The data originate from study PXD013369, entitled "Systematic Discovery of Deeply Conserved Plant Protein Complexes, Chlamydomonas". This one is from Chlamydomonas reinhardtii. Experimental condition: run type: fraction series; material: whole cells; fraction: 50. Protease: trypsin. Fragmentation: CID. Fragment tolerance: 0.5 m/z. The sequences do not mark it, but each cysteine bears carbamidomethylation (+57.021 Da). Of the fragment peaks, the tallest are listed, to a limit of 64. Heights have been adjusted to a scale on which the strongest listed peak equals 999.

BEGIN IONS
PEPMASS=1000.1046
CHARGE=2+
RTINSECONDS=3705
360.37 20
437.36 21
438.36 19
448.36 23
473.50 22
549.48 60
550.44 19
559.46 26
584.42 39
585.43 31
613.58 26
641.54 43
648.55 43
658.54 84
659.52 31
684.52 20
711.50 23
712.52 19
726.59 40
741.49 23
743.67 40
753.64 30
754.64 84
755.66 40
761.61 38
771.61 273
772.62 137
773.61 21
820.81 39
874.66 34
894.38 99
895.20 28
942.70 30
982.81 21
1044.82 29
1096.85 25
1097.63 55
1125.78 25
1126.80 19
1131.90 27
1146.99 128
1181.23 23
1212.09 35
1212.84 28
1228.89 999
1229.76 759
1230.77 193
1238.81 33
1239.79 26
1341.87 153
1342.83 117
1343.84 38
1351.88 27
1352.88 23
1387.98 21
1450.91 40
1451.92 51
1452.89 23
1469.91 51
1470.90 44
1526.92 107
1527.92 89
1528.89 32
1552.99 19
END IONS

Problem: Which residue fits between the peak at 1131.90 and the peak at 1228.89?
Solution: They sit 96.99 apart, and that matches proline (P) (residue mass 97.05).

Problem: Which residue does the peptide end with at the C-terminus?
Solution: Lysine, K.

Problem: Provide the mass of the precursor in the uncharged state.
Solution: Subtract 1.00728 from the m/z and multiply the result by 2: 1998.195 Da.

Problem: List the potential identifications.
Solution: VIFLGQLPSGLLLVTGPFK (very strong, 99%)

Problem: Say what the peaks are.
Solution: [(448.36, "y4"), (549.48, "y5"), (648.55, "y6"), (761.61, "y7"), (874.66, "y8"), (1044.82, "y10"), (1131.90, "y11"), (1228.89, "y12"), (1341.87, "y13"), (1469.91, "y14"), (1526.92, "y15"), (820.81, "y16++"), (894.38, "y17++"), (360.37, "b3"), (473.50, "b4"), (658.54, "b6"), (771.61, "b7"), (1125.78, "b11"), (1238.81, "b12"), (1351.88, "b13"), (1450.91, "b14"), (1451.92, "y14-H2O"), (641.54, "b6-NH3"), (753.64, "b7-H2O"), (754.64, "b7-NH3"), (550.44, "y5 13C"), (659.52, "b6 13C"), (755.66, "b7-NH3 13C"), (772.62, "b7 13C"), (1126.80, "b11 13C"), (1229.76, "y12 13C"), (1239.79, "b12 13C"), (1342.83, "y13 13C"), (1352.88, "b13 13C"), (1470.90, "y14 13C"), (1527.92, "y15 13C")]

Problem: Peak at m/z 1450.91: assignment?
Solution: The ion observed at m/z 1450.91 is b14. It represents the first 14 residues (VIFLGQLPSGLLLV), charge 1+.